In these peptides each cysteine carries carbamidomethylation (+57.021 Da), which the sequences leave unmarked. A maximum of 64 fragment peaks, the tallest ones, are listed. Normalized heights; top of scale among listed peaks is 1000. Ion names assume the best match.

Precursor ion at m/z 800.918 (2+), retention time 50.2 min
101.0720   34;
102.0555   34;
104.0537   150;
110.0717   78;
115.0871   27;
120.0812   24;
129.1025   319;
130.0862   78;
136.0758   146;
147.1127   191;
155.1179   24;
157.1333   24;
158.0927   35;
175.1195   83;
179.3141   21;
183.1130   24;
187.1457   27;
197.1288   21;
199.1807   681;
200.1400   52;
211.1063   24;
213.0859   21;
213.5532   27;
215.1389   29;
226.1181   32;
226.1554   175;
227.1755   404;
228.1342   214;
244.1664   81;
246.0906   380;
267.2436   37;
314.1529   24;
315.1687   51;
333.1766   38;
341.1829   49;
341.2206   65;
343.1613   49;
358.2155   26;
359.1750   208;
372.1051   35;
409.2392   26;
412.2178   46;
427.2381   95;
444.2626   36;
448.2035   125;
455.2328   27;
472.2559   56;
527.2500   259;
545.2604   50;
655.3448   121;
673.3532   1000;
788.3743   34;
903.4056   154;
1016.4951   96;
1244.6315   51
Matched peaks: {"y1 +K": 147.1127, "y3 +AD": 333.1766, "y4 +D": 448.2035, "y6 +PK": 673.3532, "y7 +D": 788.3743, "y8 +D": 903.4056, "y9 +I": 1016.4951, "b2 +LI": 227.1755, "b3 +M": 358.2155, "b4 +N": 472.2559, "y1-H2O": 129.1025, "y1-NH3": 130.0862, "y3-H2O": 315.1687, "y6-H2O": 655.3448, "b4-NH3": 455.2328, "a2": 199.1807, "a4": 444.2626, "internal NL-CO": 200.1400, "internal DP": 213.0859, "internal PK": 226.1554, "internal NL": 228.1342, "internal MN": 246.0906, "internal DPK": 341.1829, "internal NLI": 341.2206, "internal IMN": 359.1750, "internal PKDA": 412.2178, "imm. M": 104.0537}
Possible identities: {"LIMNLIDDPKDADK": "very high"}
Modified residues: none | Formula: C69H117N17O24S | Monoisotopic mass: 1599.8178 Da | Share of listed intensity explained: 77% | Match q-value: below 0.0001 | From protein: MinD/ParA family protein (FUT82_06140, A0A0B7GVC9) | Measured neutral mass: 1599.821 Da | Residues whose order the peaks leave open: P9-K10, A12-D13

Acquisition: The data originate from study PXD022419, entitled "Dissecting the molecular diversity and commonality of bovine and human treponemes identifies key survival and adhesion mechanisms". Recorded for this sample: material: cell pellet. Digest: trypsin. Analysis was carried out on Q Exactive.